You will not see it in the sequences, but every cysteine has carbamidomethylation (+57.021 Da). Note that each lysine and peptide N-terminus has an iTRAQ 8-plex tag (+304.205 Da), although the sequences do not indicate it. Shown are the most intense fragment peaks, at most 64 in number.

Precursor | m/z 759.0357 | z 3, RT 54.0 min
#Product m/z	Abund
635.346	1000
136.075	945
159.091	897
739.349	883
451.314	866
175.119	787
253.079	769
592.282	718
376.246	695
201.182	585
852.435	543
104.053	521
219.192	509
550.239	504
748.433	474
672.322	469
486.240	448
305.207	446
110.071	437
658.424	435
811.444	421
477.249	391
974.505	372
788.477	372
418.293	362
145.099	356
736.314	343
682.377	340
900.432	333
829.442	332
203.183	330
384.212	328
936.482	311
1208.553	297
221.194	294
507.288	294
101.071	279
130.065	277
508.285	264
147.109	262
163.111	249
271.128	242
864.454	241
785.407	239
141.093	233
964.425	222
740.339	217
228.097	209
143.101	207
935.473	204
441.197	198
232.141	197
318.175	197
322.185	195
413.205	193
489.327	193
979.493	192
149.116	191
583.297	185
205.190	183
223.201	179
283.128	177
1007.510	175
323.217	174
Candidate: GDDFLTSGTLDLWGM[+15.9949]NGR
ID confidence: very likely
Not ruled out: -
Modifications: oxidation on M15
Formula: C91[13C]7H151N26[15N]O33S
Monoisotopic mass: 2274.0894 Da
Precursor mass error: -1.8 ppm
Observed mass: 2274.085 Da
Peaks accounted for:
| m/z | ion |
|---|---|
| 175.119 | y(1)+ |
| 232.141 | y(2)+ |
| 550.239 | y(5)+ |
| 736.314 | y(6)+ |
| 964.425 | y(8)+ |
| 477.249 | b(2)+ |
| 592.282 | b(3)+ |
| 739.349 | b(4)+ |
| 852.435 | b(5)+ |
| 486.240 | y(5)-CH4SO+ |
| 672.322 | y(6)-CH4SO+ |
| 900.432 | y(8)-CH4SO+ |
| 935.473 | b(6)-H2O+ |
| 104.053 | immonium M |
| 159.091 | immonium W |
Apparently also in the isolation window: AMQIMGMNNDDIQSVFR (3+, m/z 758.70): y(2)+ 322.185, b(2)+ 507.288, y(4)+ 508.285, b(3)+ 635.346, b(4)+ 748.433, y(7)+ 864.454

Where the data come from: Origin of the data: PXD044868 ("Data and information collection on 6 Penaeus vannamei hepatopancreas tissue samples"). The biological source of the sample is Penaeus vannamei. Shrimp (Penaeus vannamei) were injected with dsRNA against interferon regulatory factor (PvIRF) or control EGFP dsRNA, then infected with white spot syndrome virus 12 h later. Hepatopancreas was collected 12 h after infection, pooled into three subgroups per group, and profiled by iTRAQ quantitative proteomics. Experimental condition: material: hepatopancreas; treatment: white spot syndrome virus infection; time: 12 h post infection. Digestion was done with trypsin. Source instrument: Q Exactive HF.